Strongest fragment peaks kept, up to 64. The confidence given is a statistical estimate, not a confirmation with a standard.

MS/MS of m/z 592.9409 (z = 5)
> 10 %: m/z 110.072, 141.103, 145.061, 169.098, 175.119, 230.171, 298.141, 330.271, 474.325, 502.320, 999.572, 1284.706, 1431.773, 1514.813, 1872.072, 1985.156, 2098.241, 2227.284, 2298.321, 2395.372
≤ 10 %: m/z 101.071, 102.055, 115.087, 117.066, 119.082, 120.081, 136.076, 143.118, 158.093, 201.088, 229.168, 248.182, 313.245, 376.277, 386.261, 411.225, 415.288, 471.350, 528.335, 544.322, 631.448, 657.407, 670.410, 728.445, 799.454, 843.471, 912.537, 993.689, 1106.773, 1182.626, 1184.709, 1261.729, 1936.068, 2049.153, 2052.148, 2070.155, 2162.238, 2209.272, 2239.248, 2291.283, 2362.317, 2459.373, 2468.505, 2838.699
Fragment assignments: 175.119 is y1 +R, 544.322 is y5, 657.407 is y6 +I, 728.445 is y7 +A, 843.471 is y8 +D, 999.572 is y9 +R, 1284.706 is y12 +GID, 1431.773 is y13 +F, 1936.068 is y15 +K(+229.16)M(+15.99), 2049.153 is y16 +L, 2162.238 is y17 +L, 2291.283 is y18 +E, 2362.317 is y19 +A, 2459.373 is y20 +P, 145.061 is b2 +SG, 502.320 is b3 +K(+229.16), 670.410 is b5 +PA, 799.454 is b6 +E, 912.537 is b7 +L, 158.093 is y1-NH3, 1514.813 is y14-CH4SO, 1872.072 is y15-CH4SO, 1985.156 is y16-CH4SO, 2098.241 is y17-CH4SO, 2227.284 is y18-CH4SO, 2298.321 is y19-CH4SO, 2395.372 is y20-CH4SO, 117.066 is a2, 474.325 is a3, 298.141 is int(PAE), 411.225 is int(PAEL), 101.071 is Imm-Q, 102.055 is Imm-E, 120.081 is Imm-F, 230.171 is cleaved tag
Hits: {"SGK(+229.16)PAELLK(+229.16)M(+15.99)FGIDRDAIAQAVR": 0.99}
Modifications: a TMT 6/10/11-plex tag on K3, a TMT 6/10/11-plex tag on K9 and oxidation on M10 | Formula: C125[13C]8H224N34[15N]2O37S | Theoretical neutral mass: 2959.6683 Da | Matched intensity: 76% | Taxon: Homo sapiens | Observed mass: 2959.668 Da | Residues the ladder does not order: S1-G2, K9-M10, G12-D14, A19-V22

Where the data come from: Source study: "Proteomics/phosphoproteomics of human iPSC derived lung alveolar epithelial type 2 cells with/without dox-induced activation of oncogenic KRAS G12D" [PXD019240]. The sample was sourced from Homo sapiens. Proteolytic enzyme: trypsin. Mass spectrometer used: Q Exactive HF-X. Peaks come from MaxQuant's processed lists, in which most multiply charged fragments are given as 1+.